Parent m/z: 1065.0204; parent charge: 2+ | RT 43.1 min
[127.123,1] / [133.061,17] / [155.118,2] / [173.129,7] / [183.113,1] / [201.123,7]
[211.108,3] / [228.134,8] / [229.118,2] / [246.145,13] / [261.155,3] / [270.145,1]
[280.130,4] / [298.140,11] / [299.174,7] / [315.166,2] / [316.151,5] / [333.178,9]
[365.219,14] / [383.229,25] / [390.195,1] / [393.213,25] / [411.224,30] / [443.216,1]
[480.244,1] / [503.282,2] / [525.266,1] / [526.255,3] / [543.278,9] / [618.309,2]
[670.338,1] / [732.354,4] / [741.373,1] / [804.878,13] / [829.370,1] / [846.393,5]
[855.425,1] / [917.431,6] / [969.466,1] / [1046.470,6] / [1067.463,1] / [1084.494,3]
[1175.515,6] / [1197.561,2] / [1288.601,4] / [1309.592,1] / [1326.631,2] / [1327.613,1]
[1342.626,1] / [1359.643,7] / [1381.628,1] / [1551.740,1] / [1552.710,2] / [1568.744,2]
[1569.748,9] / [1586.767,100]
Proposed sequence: VQALEEANNDLENKIQDW (probable, 85%) / none of these (unlikely, 15%)
Calculated monoisotopic mass: 2128.0073 Da
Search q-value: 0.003
Protein match: Keratin, type I cytoskeletal 9 (KRT9, P35527)
Protein positions: 171-188
Taxon: Homo sapiens
Peak identities: b2 = 228.134 | b3 = 299.174 | b6 = 670.338 | b7 = 741.373 | b8 = 855.425 | b9 = 969.466 | b10 = 1084.494 | b11 = 1197.561 | b12 = 1326.631 | b14 = 1568.744 | b2-NH3 = 211.108 | b10-NH3 = 1067.463 | b12-NH3 = 1309.592 | b14-NH3 = 1551.740

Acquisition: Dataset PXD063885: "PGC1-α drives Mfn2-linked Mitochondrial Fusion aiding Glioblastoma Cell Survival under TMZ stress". Species sampled: Homo sapiens. The study examines how PGC1-alpha upregulates Mfn2 and mitochondrial fusion to help glioblastoma cells survive temozolomide stress. Proteins reduced with TCEP, alkylated with iodoacetamide, trypsin-digested for 16 h at 37°C, C18-cleaned, dried and resuspended in 2% acetonitrile with 0.1% formic acid; analysed on an Orbitrap Exploris 240. Digestion of the proteins employed trypsin. Fragment spectra were generated by HCD and measured on Orbitrap Exploris 240.